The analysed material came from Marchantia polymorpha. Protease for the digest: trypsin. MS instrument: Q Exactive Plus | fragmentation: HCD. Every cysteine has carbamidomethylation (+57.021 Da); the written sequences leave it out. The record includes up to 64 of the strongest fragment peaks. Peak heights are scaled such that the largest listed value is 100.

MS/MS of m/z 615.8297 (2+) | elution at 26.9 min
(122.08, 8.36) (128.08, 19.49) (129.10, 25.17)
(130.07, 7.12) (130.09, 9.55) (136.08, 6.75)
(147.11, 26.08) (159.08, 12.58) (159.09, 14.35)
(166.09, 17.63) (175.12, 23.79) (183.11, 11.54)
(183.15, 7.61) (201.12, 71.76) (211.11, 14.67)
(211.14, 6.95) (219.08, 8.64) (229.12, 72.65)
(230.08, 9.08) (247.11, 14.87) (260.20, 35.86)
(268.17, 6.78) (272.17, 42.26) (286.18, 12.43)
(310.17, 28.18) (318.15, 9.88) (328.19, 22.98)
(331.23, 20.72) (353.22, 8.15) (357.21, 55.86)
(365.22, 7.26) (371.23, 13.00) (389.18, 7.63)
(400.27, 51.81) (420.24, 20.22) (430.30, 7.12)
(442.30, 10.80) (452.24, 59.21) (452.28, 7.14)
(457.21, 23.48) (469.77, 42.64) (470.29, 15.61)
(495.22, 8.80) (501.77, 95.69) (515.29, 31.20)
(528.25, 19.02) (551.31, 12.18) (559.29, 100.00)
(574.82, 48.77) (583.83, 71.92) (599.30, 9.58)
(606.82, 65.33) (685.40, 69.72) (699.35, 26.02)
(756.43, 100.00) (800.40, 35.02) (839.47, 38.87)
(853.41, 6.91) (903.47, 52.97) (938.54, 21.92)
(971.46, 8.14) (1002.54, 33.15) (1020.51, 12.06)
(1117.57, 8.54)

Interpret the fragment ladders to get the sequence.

Converting the precursor at m/z 615.8297 (2+) to neutral mass gives 1229.645 Da.

y ions, from the C-terminus, starting at water plus a proton (19.018):
y1 175.12: +156.10 = R
y2 272.17: +97.05 = P
y3 400.27: +128.10 = K
y4 515.29: +115.02 = D
y6 685.40: +170.11 = a mass that would fit A + V, or G + L/I
y7 756.43: +71.03 = A
y8 903.47: +147.04 = M(+15.99)
y9 1002.54: +99.07 = V
How far from the last y ion to MH+? 228.11 = a mass that would fit D + L/I, or E + V, or M + P

b series, read from the N-terminus, beginning at a proton (1.007):
b2 229.12: +228.11 = a mass that would fit D + L/I, or E + V, or M + P
b3 328.19: +99.07 = V

So far the sequence reads <gap 228.11>VM(+15.99)A<gap 170.11>DKPR, with masses in place of the unread parts.

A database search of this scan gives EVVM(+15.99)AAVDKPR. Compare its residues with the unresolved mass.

Gap 228.11 -> EV (228.111)
Gap 170.11 -> AV (170.106)
Whole peptide: calculated 1229.644 Da, measured 1229.645.

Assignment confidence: 0.99
Identified fragments:
y1 175.12
a2 201.12
b2-18 211.11
internal M(+15.99)A 219.08
b2 229.12
internal VM(+15.99) 247.11
y2 272.17
b3-18 310.17
internal VM(+15.99)A 318.15
b3 328.19
internal VM(+15.99)AA 389.18
y3 400.27
y8-64^2 420.24
y8^2 452.24
b4-18 457.21
y9-64^2 469.77
y9^2 501.77
y4 515.29
b5-18 528.25
y10^2 551.31
prec-64^2 583.83
prec-18^2 606.82
y6 685.40
y7 756.43
y8-64 839.47
y8 903.47
y9-64 938.54
y9 1002.54